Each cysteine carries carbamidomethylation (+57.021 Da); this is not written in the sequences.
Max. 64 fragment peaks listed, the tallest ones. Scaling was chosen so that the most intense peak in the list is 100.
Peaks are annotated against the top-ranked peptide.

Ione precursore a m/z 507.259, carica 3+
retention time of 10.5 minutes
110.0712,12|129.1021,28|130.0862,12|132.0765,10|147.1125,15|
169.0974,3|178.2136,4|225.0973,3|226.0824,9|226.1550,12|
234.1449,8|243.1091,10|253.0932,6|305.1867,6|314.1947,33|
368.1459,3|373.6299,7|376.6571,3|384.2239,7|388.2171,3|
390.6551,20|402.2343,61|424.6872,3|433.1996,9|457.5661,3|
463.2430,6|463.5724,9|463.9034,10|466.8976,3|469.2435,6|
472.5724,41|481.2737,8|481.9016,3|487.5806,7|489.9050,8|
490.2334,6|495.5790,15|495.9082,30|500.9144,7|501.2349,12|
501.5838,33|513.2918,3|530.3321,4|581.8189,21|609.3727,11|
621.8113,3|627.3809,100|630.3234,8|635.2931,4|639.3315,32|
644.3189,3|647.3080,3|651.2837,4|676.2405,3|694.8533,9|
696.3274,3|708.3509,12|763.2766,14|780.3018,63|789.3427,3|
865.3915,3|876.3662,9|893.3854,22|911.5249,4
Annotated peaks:
147.1125 → y1
234.1449 → y2
402.2343 → y4
530.3321 → y5
627.3809 → y6
314.1947 → y6^2
911.5249 → y9
513.2918 → y10^2
581.8189 → y11^2
388.2171 → y11^3
639.3315 → y12^2
469.2435 → y13^3
243.1091 → b2
780.3018 → b7
390.6551 → b7^2
893.3854 → b8
129.1021 → y1-H2O
130.0862 → y1-NH3
384.2239 → y4-H2O
609.3727 → y6-H2O
630.3234 → y12-H2O^2
694.8533 → y13-NH3^2
225.0973 → b2-H2O
226.0824 → b2-NH3
763.2766 → b7-NH3
876.3662 → b8-NH3
865.3915 → a8
501.5838 → precursor-NH3^3
169.0974 → int PA
226.1550 → int PK
253.0932 → int DH
481.2737 → int PKPAS
110.0712 → imm H
Hits:
  NQDHNGNIPKPASK: 0.99
Mods: none; Molecular formula: C63H102N22O22; Monoisotopic mass: 1518.7539 Da; Matched intensity: 71%; Cleavages seen: 11 of 13; Neutral mass: 1518.755 Da; Termini: one end was not made by the enzyme; Residues whose order the peaks leave open: G6-N7, P11-A12

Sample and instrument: Mass spectrometer: Orbitrap Fusion ETD. Fragmentation method: HCD. No biological sample was used; the peptides were synthesised.